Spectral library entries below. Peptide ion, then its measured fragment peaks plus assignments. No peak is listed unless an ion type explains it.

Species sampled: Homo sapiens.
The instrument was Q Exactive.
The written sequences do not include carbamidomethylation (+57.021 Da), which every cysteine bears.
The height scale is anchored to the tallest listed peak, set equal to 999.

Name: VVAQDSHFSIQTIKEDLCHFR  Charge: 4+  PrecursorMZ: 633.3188
• 175.119: 61 "y1"
• 199.144: 381 "b2"
• 200.102: 122 "int(AQ)"
• 322.187: 63 "y2"
• 552.767: 140 "y8^2"
• 583.785: 58 "y19^4"
• 609.306: 68 "y9^2"
• 619.281: 78 "y4"
• 644.329: 68 "y15^3"
• 644.658: 101 "y15^3 isotope"
• 659.829: 88 "y10^2"
• 711.677: 119 "y17^3"
• 732.364: 114 "y5"
• 754.362: 69 "y18^3"
• 778.041: 999 "y19^3"
• 811.066: 202 "y20^3"
• 823.920: 127 "y13^2"
• 847.392: 152 "y6"
• 897.453: 230 "y14^2"
• 965.973: 94 "y15^2"
• 976.427: 270 "y7"
• 1067.004: 175 "y17^2"
• 1067.519: 178 "b10-NH3"
• 1104.520: 219 "y8"
• 1217.608: 76 "y9"
• 1318.649: 63 "y10"
Estimated probability: 0.99

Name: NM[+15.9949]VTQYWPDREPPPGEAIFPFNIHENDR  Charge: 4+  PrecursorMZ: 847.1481
• 262.085: 621 "b2"
• 297.155: 74 "b3-CH4SO"
• 355.161: 81 "int(PGEA)"
• 359.172: 74 "int(PFN)"
• 361.153: 208 "b3"
• 381.176: 67 "int(PPGE)"
• 404.188: 68 "y3"
• 478.227: 56 "int(PPPGE)"
• 533.228: 111 "y4"
• 549.265: 75 "int(PPPGEA)"
• 571.272: 531 "y9^2"
• 618.304: 126 "y16^3"
• 644.806: 360 "y10^2"
• 650.657: 87 "y17^3"
• 670.289: 224 "y5"
• 783.373: 74 "y6"
• 816.393: 112 "y21^3"
• 878.424: 95 "y15^2"
• 897.416: 92 "y7"
• 926.953: 198 "y16^2"
• 1044.487: 104 "y8"
• 1141.537: 999 "y9"
• 1224.093: 86 "y21^2"
• 1288.606: 363 "y10"
• 1436.621: 107 "b11"
Estimated probability: 0.99

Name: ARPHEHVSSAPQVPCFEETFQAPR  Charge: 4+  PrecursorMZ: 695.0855
• 226.118: 280 "int(PQ)"
• 230.095: 123 "int(PC-CO)"
• 258.089: 298 "int(PC)"
• 272.171: 178 "y2"
• 325.189: 107 "int(PQV)"
• 343.208: 157 "y3"
• 405.159: 100 "int(PCF)"
• 466.240: 84 "b13^3"
• 471.265: 133 "y4"
• 492.242: 144 "b9-H2O^2"
• 527.763: 328 "b10-H2O^2"
• 534.203: 135 "int(PCFE)"
• 536.767: 566 "b10^2"
• 585.294: 94 "b11^2"
• 618.329: 108 "y5"
• 649.321: 999 "b12^2"
• 691.311: 561 "y11^2"
• 698.856: 498 "b13^2"
• 719.383: 278 "y6"
• 827.423: 85 "b7"
• 848.430: 198 "y7"
• 977.463: 179 "y8"
• 978.480: 86 "y8 isotope"
• 1072.530: 311 "b10"
• 1124.536: 319 "y9"
• 1284.562: 155 "y10"
• 1381.613: 526 "y11"
Estimated probability: 0.99